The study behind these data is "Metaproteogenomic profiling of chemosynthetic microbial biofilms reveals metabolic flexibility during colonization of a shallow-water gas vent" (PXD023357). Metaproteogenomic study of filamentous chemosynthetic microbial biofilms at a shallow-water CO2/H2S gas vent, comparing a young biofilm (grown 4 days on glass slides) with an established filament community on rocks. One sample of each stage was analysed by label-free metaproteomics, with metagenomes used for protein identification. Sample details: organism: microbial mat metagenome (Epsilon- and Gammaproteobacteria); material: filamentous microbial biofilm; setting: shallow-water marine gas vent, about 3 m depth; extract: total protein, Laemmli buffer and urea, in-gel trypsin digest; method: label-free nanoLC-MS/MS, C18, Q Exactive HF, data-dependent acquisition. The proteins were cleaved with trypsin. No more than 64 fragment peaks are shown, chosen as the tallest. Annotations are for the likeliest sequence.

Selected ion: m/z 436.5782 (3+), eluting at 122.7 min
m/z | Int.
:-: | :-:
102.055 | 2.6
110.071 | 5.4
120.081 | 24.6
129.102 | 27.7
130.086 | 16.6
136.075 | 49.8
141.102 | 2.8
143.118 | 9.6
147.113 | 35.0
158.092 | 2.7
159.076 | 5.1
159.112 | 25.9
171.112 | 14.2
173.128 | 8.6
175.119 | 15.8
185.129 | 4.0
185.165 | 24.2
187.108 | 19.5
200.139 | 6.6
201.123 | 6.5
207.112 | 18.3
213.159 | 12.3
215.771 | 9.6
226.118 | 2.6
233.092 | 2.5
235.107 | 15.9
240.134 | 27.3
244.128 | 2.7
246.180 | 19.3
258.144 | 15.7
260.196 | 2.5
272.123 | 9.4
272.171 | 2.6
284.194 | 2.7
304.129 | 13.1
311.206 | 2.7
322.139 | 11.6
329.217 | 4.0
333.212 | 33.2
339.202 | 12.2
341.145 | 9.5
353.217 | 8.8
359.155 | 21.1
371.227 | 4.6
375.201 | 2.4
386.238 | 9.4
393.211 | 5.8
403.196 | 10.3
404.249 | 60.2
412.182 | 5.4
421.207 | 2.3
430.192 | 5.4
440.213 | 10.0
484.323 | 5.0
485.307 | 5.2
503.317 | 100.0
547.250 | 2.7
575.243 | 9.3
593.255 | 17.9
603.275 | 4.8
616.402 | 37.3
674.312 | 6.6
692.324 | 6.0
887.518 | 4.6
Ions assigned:
  503.317 y(5)+
  404.249 y(4)+
  136.075 imm. Y
  616.402 y(6)+
  147.113 y(1)+
  333.212 y(3)+
  129.102 y(1)-H2O+
  240.134 int(ASV-H2O)
  159.112 int(SV-CO)
  185.165 int(VI-CO)
  359.155 int(SVGD)
  187.108 int(SV)
  246.180 y(2)+
  207.112 a(2)+
  593.255 b(6)+
  130.086 y(1)-NH3+
  235.107 b(2)+
  258.144 int(ASV)
  171.112 int(VA)
  304.129 b(3)-H2O+
  213.159 int(VI)
  322.139 b(3)+
  403.196 b(4)-H2O+
  143.118 int(VA-CO)
  272.123 int(VGD)
  386.238 y(4)-H2O+
  575.243 b(6)-H2O+
  674.312 b(7)-H2O+
  692.324 b(7)+
  393.211 a(4)+
  485.307 y(5)-H2O+
  159.076 int(AS)
  371.227 int(IVAS)
  887.518 y(9)+
  244.128 int(SVG)
  284.194 int(IVA)
  226.118 int(SVG-H2O)
  421.207 b(4)+
Best hit: YASVGDVIVASVK
Certainty: 0.99
PTMs: none | Molecular formula: C59H98N14O19 | Calculated monoisotopic mass: 1306.7133 Da | Mass error: -0.4 ppm